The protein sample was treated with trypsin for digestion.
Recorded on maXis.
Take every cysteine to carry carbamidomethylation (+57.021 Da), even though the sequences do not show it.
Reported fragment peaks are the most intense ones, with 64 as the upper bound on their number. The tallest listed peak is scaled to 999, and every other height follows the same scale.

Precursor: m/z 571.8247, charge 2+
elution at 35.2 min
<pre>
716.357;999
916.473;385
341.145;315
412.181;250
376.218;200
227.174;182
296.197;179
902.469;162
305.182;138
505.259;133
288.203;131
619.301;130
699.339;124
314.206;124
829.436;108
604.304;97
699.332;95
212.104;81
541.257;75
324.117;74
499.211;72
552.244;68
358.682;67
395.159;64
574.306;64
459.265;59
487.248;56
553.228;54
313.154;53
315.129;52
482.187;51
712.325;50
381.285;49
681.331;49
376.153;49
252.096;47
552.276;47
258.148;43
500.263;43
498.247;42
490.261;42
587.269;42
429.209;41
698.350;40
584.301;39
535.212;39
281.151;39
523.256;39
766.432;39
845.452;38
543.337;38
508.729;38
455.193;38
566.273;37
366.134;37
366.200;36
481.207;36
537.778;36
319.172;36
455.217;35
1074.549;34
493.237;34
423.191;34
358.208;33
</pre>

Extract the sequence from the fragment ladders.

Precursor at m/z 571.8247 and 2+, hence neutral mass 1141.635 Da.

Reading from the C-terminal end, the y series starts at water plus a proton (19.018):
y ion 305.182: +286.164 = a gap (residues unknown)
y ion 376.218: +71.036 = A
y ion 505.259: +129.041 = E
y ion 619.301: +114.042 = N
y ion 716.357: +97.056 = P
y ion 829.436: +113.079 = L/I
y ion 916.473: +87.037 = S
Whole peptide (MH+) minus the last y ion: 226.17 = tentatively L/I + L/I

b ladder as read from the N-terminus, with a proton (1.007) as the base:
b2 227.174: +226.167 = tentatively L/I + L/I
b3 314.206: +87.032 = S

The steps fix (226.167 Da)SLPNEA(286.164 Da), where a mass stands for residues that they leave open. I and L are not distinguished.

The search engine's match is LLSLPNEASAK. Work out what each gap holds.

Gap 226.167 -> LL (226.168)
Gap 286.164 -> SAK (286.164)
Its calculated mass is 1141.634 Da, and the precursor gives 1141.635.

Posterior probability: 0.99
Fragment ions: y3 (305.182) | y4 (376.218) | y5 (505.259) | y6 (619.301) | y7 (716.357) | y7++ (358.682) | y8 (829.436) | y9 (916.473) | b2 (227.174) | b3 (314.206) | y4-H2O (358.208) | y5-H2O (487.248) | y7-H2O (698.350) | y7-NH3 (699.332) | b3-H2O (296.197) | int(PN) (212.104) | int(NEA) (315.129) | int(PNE) (341.145) | int(PNEA) (412.181) | int(PNEAS) (499.211)